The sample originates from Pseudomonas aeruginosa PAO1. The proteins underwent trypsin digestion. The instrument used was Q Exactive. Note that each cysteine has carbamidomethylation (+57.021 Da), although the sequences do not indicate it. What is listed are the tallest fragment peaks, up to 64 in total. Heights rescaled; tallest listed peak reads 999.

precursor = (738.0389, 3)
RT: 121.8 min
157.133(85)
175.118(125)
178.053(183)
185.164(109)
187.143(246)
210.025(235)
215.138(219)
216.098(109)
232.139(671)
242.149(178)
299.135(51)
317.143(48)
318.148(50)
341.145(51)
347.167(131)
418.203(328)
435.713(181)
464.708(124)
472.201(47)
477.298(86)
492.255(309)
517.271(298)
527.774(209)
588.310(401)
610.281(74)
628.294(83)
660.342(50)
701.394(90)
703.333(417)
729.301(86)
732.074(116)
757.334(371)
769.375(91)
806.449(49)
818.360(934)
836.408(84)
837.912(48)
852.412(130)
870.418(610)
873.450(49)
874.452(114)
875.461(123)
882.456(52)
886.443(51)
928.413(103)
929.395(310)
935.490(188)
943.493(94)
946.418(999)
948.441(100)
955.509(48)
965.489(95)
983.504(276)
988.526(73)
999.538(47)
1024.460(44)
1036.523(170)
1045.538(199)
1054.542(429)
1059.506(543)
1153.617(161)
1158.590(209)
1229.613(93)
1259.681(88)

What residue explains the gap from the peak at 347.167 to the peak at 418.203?
Here the gap is 71.036, a match for alanine (A) with its residue mass of 71.037.

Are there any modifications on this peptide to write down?
No, none to report.

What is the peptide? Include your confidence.
TPENSVELLAVLQDDAVADGR, confident

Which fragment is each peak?
y1 at 175.118, y2 at 232.139, int(LQ) at 242.149, int(PEN) at 341.145, y3 at 347.167, y4 at 418.203, y9-18^2+ at 464.708, int(LQDD) at 472.201, y5 at 517.271, y6 at 588.310, b6-18 at 610.281, b6 at 628.294, y7 at 703.333, b7 at 757.334, y8 at 818.360, b8-18 at 852.412, b8 at 870.418, y9-18 at 928.413, y9-17 at 929.395, y9 at 946.418, a9 at 955.509, b9-18 at 965.489, b9 at 983.504, b10-18 at 1036.523, b10 at 1054.542, y10 at 1059.506, b11 at 1153.617, y12 at 1229.613

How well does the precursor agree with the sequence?
-3.2 ppm, based on a calculated m/z of 738.0412.

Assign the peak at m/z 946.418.
The signal at m/z 946.418 corresponds to y9, namely the last 9 residues (QDDAVADGR), charge 1+.

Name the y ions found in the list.
y1, y2, y3, y4, y5, y6, y7, y8, y9, y10 and y12.